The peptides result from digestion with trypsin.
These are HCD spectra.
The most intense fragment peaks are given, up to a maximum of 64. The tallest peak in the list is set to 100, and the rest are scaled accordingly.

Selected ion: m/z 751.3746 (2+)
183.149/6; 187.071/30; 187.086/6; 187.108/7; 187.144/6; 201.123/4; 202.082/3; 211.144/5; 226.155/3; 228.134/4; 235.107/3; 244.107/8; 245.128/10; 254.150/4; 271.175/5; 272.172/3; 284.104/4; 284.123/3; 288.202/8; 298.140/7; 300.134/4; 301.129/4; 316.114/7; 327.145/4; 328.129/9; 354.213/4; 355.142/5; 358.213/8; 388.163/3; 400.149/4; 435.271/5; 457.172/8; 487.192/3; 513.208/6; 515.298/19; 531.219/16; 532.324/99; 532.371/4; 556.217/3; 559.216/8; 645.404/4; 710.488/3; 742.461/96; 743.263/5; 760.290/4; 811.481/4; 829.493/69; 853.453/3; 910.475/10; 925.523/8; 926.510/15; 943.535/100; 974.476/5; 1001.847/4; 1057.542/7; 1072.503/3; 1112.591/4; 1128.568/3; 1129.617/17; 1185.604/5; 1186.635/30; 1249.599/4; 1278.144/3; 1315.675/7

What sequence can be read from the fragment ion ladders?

The precursor m/z of 751.3746 at charge 2+ translates to a neutral mass of 1500.735 Da.

Series: y; read from: C-terminus; start: water plus a proton (19.018):
y2 288.202: +269.184 = a gap that fits L/I + R (order open)
y3 435.271: +147.069 = F
y4 532.324: +97.053 = P
y5 645.404: +113.080 = L/I
y6 742.461: +97.057 = P
y7 829.493: +87.032 = S
y8 943.535: +114.042 = N
y9 1129.617: +186.082 = W
y10 1186.635: +57.018 = G
y11 1315.675: +129.040 = E
From: last y ion; to: whole peptide (MH+); difference: 186.07 = a gap that fits W, or A + D, or E + G (order open)

The b ions, taken from the N-terminus, build up from a proton (1.007):
b ion 187.071: +186.064 = a gap that fits W, or A + D, or E + G (order open)
b ion 316.114: +129.043 = E
b ion 559.216: +243.102 = a gap that fits D + K, or D + Q, or E + N, or G + W (order open)
b ion 760.290: +201.074 = a gap that fits N + S (order open)

The steps fix <gap 186.064>EGWNSPLPF<gap 269.184>, where a mass stands for residues that they leave open. Leu and Ile weigh the same, so both are written L.

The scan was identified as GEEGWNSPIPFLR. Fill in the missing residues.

- GE: calculated 186.064, observed 186.064
- LR: calculated 269.185, observed 269.184
Total: 1500.736 Da calculated, 1500.735 Da from the precursor.

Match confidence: 0.99
Matched peaks: internal PI-CO = 183.149; b(2) = 187.071; internal NS = 202.082; internal PI = 211.144; internal GW = 244.107; internal PF = 245.128; y(2)-NH3 = 271.175; y(2) = 288.202; internal WN = 301.129; b(3) = 316.114; internal IPF = 358.213; internal WNS = 388.163; y(3) = 435.271; internal EGWN = 487.192; y(4)-NH3 = 515.298; a(5) = 531.219; y(4) = 532.324; b(5) = 559.216; y(5) = 645.404; y(6) = 742.461; b(7)-NH3 = 743.263; b(7) = 760.290; y(7)-H2O = 811.481; y(7) = 829.493; y(8)-H2O = 925.523; y(8)-NH3 = 926.510; y(8) = 943.535; y(9)-NH3 = 1112.591; y(9) = 1129.617; y(10) = 1186.635; y(11) = 1315.675